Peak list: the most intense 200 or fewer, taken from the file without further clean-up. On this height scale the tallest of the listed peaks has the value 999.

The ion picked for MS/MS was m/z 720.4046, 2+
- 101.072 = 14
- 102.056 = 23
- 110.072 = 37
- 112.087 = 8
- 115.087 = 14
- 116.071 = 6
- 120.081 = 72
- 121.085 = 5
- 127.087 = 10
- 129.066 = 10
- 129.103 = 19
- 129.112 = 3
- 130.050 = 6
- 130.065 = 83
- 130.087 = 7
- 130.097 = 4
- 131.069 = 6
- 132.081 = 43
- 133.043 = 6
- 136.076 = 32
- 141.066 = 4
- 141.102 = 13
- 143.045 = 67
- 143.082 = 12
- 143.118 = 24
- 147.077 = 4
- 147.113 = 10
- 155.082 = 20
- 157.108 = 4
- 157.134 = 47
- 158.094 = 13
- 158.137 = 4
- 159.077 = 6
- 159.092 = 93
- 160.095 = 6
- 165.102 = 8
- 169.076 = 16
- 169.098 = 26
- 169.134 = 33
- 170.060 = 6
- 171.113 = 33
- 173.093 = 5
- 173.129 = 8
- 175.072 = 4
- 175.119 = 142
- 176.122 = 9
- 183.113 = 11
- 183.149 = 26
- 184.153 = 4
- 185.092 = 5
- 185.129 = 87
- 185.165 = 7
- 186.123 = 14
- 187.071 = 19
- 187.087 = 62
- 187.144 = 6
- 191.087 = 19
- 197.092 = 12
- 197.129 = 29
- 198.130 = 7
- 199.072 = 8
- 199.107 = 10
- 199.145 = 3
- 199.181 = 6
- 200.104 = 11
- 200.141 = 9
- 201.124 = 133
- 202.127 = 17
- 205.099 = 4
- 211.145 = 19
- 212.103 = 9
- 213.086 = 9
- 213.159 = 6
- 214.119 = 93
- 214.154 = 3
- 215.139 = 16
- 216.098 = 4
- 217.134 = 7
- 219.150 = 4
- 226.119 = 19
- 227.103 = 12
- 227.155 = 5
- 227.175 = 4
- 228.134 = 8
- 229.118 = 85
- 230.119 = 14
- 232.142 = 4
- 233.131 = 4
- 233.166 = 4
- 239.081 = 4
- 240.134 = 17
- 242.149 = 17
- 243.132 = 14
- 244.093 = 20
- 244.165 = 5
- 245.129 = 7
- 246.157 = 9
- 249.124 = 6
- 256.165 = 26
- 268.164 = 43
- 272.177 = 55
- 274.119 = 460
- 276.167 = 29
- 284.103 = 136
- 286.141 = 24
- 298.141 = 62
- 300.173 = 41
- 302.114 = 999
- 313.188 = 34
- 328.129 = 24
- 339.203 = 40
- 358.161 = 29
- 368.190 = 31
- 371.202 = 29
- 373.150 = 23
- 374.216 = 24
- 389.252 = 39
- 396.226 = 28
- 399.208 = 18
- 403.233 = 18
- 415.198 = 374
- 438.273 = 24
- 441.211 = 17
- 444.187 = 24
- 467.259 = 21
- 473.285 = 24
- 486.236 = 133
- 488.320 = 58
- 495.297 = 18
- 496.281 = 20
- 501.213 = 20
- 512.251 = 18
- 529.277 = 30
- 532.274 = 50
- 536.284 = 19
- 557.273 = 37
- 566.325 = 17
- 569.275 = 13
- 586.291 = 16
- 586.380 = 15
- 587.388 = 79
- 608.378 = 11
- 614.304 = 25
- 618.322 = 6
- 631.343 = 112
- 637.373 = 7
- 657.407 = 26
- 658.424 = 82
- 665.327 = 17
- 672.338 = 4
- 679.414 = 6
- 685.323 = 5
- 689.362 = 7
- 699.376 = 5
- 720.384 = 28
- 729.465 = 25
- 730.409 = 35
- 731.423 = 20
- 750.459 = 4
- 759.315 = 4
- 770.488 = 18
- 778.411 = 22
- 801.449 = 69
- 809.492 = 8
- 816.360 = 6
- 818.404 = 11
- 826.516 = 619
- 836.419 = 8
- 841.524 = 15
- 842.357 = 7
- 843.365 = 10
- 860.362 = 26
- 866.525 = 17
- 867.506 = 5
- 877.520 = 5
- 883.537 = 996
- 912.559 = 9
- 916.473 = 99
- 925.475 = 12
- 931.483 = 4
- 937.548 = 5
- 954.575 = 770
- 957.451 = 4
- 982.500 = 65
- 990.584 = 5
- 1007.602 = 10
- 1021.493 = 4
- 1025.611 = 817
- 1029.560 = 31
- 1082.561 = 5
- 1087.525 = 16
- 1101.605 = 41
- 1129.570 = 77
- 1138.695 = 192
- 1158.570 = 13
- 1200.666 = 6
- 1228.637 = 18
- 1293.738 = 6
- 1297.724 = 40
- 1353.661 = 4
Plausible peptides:
#1 DWLAAGPAAVVLTR	0.99
Modified residues: none
Calculated monoisotopic mass: 1438.7932 Da
Share of listed intensity explained: 70%
Bonds covered: 12 of 13
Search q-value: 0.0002
Protein: 2-dehydro-3-deoxygluconokinase (kdgK4, A0ABY3ZB61)
Protein's organism: Streptomyces rimosus
Order not fixed by the main ion series: D1-W2
Fragment ions: 175.119 is y1, 276.167 is y2, 389.252 is y3, 488.320 is y4, 587.388 is y5, 658.424 is y6, 729.465 is y7, 826.516 is y8, 883.537 is y9, 954.575 is y10, 1025.611 is y11, 1138.695 is y12, 302.114 is b2, 415.198 is b3, 486.236 is b4, 557.273 is b5, 157.108 is y1-H2O, 158.094 is y1-NH3, 809.492 is y8-NH3, 937.548 is y10-NH3, 1007.602 is y11-H2O, 284.103 is b2-H2O, 274.119 is a2, 529.277 is a5, 101.072 is AG-CO internal, 115.087 is AA-CO internal, 127.087 is GP-CO internal, 129.066 is AG internal, 141.102 is PA-CO internal, 143.082 is AA internal, 143.118 is AV-CO internal, 155.082 is GP internal, 157.134 is LA-CO internal, 169.098 is PA internal, 171.113 is AV internal, 185.129 is LA internal, 185.165 is VL-CO internal, 187.144 is LT-CO internal, 197.129 is LT-H2O internal, 199.145 is VV internal, 200.104 is AAG internal, 213.159 is VL internal, 215.139 is LT internal, 226.119 is AGP internal, 240.134 is PAA internal, 242.149 is AAV internal, 256.165 is LAA internal, 272.177 is WL-CO internal, 300.173 is WL internal, 313.188 is LAAG internal, 339.203 is PAAV internal, 438.273 is PAAVV internal, 112.087 is imm R-NH3, 159.092 is imm W, 158.137 is LA-CO internal isotope, 160.095 is imm W isotope, 176.122 is y1 isotope, 198.130 is LT-H2O internal isotope

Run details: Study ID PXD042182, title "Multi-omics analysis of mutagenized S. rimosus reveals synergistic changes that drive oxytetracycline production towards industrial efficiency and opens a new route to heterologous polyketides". Sample species: Streptomyces rimosus subsp. rimosus. Sample conditions: material: cells. Protease for the digest: trypsin. Measurements were performed with Q Exactive HF as the instrument. Peaks come from MaxQuant's processed lists, in which most multiply charged fragments are given as 1+.